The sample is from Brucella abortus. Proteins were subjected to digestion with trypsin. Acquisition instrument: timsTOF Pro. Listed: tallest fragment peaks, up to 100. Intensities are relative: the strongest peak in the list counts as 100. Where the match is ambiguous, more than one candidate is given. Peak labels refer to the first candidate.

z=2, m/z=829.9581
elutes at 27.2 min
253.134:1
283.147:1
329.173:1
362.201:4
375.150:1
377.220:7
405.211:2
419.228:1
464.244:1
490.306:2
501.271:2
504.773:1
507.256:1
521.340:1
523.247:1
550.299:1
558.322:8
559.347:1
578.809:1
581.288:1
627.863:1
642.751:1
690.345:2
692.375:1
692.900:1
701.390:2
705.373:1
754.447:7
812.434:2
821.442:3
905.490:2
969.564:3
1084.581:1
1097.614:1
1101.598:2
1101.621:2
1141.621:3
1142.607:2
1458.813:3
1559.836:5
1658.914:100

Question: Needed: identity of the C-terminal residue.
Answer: That is lysine (K).

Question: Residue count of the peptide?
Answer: Residue count: 16.

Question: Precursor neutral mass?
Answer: 1657.902 Da, which is the difference m/z − 1.00728 multiplied by 2.

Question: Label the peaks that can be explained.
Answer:
362.201  y3
377.220  a4
405.211  b4
419.228  TGFL internal
558.322  y5
627.863  y12^2
690.345  b7
692.375  y13-H2O^2
701.390  y13^2
754.447  y7
821.442  prec-NH3^2
905.490  b9
969.564  y9
1084.581  y10
1101.598  b11
1141.621  y11
1458.813  y14
1559.836  y15
1658.914  prec

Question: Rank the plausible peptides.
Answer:
* VTGFLGDSKPVPVSQK | 0.99

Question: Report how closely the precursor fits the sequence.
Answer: The theoretical m/z is 829.9592, which gives an error of -1.4 ppm.

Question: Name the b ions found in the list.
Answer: b4, b7, b9 and b11.